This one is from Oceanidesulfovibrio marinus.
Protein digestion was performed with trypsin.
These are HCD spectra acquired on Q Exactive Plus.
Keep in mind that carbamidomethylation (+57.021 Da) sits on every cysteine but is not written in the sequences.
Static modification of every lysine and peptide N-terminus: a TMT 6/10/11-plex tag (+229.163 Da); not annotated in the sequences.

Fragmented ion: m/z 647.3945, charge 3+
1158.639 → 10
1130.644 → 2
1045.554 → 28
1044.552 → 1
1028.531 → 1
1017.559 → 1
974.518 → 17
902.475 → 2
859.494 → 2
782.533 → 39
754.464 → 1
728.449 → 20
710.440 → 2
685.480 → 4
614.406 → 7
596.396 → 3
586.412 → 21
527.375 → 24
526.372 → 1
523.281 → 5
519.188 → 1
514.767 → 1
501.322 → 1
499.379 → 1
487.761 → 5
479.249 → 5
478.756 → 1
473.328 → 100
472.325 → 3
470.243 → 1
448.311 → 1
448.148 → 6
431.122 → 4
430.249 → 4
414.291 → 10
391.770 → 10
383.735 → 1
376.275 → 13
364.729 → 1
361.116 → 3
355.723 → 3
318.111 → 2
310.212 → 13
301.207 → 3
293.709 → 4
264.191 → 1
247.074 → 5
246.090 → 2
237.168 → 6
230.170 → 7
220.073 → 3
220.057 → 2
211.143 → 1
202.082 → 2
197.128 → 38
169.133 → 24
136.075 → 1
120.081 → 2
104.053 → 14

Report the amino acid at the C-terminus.
That is lysine (K).

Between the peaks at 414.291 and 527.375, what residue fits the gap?
The interval measures 113.084 and matches leucine or isoleucine (L/I), residue mass 113.084.

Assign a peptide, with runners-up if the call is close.
ALISNMDALPVLPK
Probability: 0.99
Alternatives: none found

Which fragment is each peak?
| m/z | ion |
|---|---|
| 376.275 | y1 +K |
| 473.328 | y2 +P |
| 237.168 | y2++ |
| 586.412 | y3 +L |
| 293.709 | y3++ |
| 685.480 | y4 +V |
| 782.533 | y5 +P |
| 391.770 | y5++ |
| 448.311 | y6++ +L |
| 301.207 | b1 +A |
| 414.291 | b2 +L |
| 527.375 | b3 +I |
| 614.406 | b4 +S |
| 728.449 | b5 +N |
| 859.494 | b6 +M |
| 974.518 | b7 +D |
| 1045.554 | b8 +A |
| 1158.639 | b9 +L |
| 596.396 | b4-H2O |
| 710.440 | b5-H2O |
| 1028.531 | b8-NH3 |
| 499.379 | a3 |
| 1017.559 | a8 |
| 1130.644 | a9 |
| 169.133 | int(PV-CO) |
| 197.128 | int(PV) |
| 202.082 | int(SN) |
| 211.143 | int(LP) |
| 246.090 | int(NM) |
| 247.074 | int(MD) |
| 310.212 | int(LPV) |
| 318.111 | int(MDA) |
| 361.116 | int(NMD) |
| 448.148 | int(SNMD) |
| 104.053 | imm(M) |
| 230.170 | whole tag |

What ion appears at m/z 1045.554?
Identity of m/z 1045.554: b8 - the first 8 residues (ALISNMDA), charge 1+.

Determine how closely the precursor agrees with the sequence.
Using the theoretical m/z of 647.3933, one obtains an error of +1.8 ppm.